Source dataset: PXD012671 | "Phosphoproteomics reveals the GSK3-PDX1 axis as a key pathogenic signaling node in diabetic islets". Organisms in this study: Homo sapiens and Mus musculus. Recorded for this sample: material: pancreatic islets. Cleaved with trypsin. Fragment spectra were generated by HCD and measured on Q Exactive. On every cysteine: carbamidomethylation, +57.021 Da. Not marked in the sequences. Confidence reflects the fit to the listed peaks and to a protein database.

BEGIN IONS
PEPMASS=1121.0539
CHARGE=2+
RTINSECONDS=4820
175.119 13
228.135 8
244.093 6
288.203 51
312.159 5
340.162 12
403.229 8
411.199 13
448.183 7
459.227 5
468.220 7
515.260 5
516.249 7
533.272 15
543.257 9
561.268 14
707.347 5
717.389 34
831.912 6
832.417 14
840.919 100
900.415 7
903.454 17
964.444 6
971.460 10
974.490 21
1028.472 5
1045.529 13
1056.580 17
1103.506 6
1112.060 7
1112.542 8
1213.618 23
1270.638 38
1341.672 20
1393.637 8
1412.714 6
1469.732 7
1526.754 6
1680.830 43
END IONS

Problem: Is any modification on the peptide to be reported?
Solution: No, there is none to report.

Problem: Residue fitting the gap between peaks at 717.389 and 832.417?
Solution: The separation is 115.028, consistent with aspartate (D) at residue mass 115.027.

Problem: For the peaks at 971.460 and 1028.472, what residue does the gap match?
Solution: Difference 57.012, in line with glycine (G) (residue mass 57.021).

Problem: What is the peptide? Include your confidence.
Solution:
  FGLGGEPGGGAAGPAAAADGGTVDLR | confident, 99%

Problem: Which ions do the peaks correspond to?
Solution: 175.119 [y1], 288.203 [y2], 403.229 [y3], 717.389 [y7], 832.417 [y8], 903.454 [y9], 974.490 [y10], 1045.529 [y11], 1213.618 [y13], 1270.638 [y14], 1341.672 [y15], 1412.714 [y16], 1469.732 [y17], 1526.754 [y18], 1680.830 [y20], 840.919 [y20 2+], 561.268 [b6], 900.415 [b11], 971.460 [b12], 1028.472 [b13], 831.912 [y20-H2O 2+], 543.257 [b6-H2O], 533.272 [a6], 1112.542 [precursor-NH3 2+], 228.135 [int(GLG)], 244.093 [int(GGE)], 340.162 [int(PGGGA)], 411.199 [int(PGGGAA)]